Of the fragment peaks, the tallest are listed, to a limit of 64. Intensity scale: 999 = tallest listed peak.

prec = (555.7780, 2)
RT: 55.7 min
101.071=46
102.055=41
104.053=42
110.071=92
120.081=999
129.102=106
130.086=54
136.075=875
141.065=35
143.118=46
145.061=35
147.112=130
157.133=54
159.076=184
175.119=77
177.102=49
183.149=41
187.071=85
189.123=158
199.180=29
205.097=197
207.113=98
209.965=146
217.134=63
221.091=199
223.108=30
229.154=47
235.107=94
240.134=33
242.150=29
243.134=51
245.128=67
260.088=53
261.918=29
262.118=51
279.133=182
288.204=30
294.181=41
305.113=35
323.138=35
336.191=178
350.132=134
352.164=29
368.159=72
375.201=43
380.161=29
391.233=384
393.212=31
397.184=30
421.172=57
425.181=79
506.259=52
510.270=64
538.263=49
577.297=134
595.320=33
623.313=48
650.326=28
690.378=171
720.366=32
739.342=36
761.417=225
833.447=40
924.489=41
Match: DAYAIADPFK (confident, 99%)
Mods: none
Calculated mass: 1109.5393 Da
Error: +1.9 ppm
From protein: Arsenite methyltransferase (LOC116304912, A0A6P8IX11)
Observed mass: 1109.541 Da
Peaks accounted for:
120.081: immonium F
129.102: y1-H2O
130.086: y1-NH3
136.075: immonium Y
147.112: y1
159.076: a2
187.071: b2
207.113: int. AY-CO
217.134: int. PF-CO
235.107: int. AY
245.128: int. PF
294.181: y2
350.132: b3
391.233: y3
421.172: b4
506.259: y4
577.297: y5
690.378: y6
761.417: y7
924.489: y8

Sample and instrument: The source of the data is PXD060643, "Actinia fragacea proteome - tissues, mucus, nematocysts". The sample analysed here came from Actinia fragacea. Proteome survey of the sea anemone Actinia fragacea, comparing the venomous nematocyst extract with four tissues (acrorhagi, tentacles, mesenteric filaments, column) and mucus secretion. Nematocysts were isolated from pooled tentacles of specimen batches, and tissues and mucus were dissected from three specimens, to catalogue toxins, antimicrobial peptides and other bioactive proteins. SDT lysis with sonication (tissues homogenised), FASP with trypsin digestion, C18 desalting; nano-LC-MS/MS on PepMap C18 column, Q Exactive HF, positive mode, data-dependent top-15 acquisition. Sample details: extract: SDT buffer protein extract, trypsin digest. Proteolysis: trypsin. Spectra were acquired on Q Exactive HF.